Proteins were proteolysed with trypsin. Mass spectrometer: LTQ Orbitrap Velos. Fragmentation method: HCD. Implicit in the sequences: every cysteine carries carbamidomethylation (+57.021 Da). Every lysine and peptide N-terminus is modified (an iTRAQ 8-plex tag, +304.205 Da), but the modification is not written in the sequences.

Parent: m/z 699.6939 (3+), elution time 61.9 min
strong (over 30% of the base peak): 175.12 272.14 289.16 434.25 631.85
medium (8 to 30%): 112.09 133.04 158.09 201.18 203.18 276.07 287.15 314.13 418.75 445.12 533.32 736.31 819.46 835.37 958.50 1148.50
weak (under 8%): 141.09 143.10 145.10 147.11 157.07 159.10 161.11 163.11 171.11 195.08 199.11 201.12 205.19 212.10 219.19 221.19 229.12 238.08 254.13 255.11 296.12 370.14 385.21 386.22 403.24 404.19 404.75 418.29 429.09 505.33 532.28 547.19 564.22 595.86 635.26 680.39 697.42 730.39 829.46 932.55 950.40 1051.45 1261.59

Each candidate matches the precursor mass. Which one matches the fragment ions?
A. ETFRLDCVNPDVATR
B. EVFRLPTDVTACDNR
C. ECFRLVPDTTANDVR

B
Series b and y, matched ions: 2 for A, 16 for B and 2 for C.

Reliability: 99%
Assignments:
112.09  R-NH3 immonium
133.04  C(cam) immonium
158.09  y1-NH3
171.11  int PT-CO
175.12  y1
199.11  int PT
201.12  int VT
272.14  y2-NH3
276.07  int CD
289.16  y2
296.12  int PTD-H2O
314.13  int PTD
403.24  int VFR
404.19  y3
418.75  b4(2+)
434.25  b1
505.33  a2
533.32  b2
547.19  y4-NH3
564.22  y4
631.85  b8(2+)
635.26  y5
680.39  b3
736.31  y6
819.46  b4-NH3
835.37  y7
932.55  b5-NH3
950.40  y8
1051.45  y9
1148.50  y10
1261.59  y11